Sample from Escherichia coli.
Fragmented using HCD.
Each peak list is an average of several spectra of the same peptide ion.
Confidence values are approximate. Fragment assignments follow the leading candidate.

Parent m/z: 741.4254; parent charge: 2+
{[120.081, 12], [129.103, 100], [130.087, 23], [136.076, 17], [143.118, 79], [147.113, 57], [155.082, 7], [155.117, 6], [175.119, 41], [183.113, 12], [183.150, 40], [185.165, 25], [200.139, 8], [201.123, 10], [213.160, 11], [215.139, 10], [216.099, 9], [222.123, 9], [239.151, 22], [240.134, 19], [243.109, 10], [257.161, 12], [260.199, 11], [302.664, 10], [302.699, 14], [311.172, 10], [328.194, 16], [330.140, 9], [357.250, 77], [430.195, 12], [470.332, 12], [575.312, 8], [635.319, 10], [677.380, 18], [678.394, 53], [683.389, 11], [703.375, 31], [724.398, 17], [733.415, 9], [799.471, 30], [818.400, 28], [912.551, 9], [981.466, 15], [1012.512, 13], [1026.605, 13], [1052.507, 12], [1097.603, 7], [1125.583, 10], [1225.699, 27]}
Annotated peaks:
y(1)-H2O	129.103
y(1)-NH3	130.087
y(1)	147.113
b(2)-H2O	239.151
b(2)-NH3	240.134
b(2)	257.161
y(2)	260.199
b(3)-NH3	311.172
b(3)	328.194
internal SQN	330.140
y(3)	357.250
y(4)	470.332
y(12)^2	677.380
b(6)	683.389
y(7)	799.471
y(8)	912.551
b(9)	1012.512
y(9)	1026.605
a(10)	1097.603
b(10)	1125.583
y(11)	1225.699
Proposed peptides: {"KQAQNISQNLPIK": "almost certain"}
Modifications: none | Elemental formula: C64H112N20O20 | Explained intensity: 49% | Bonds covered: 10 of 12 | Species: Escherichia coli | Order not fixed by the main ion series: S7-N9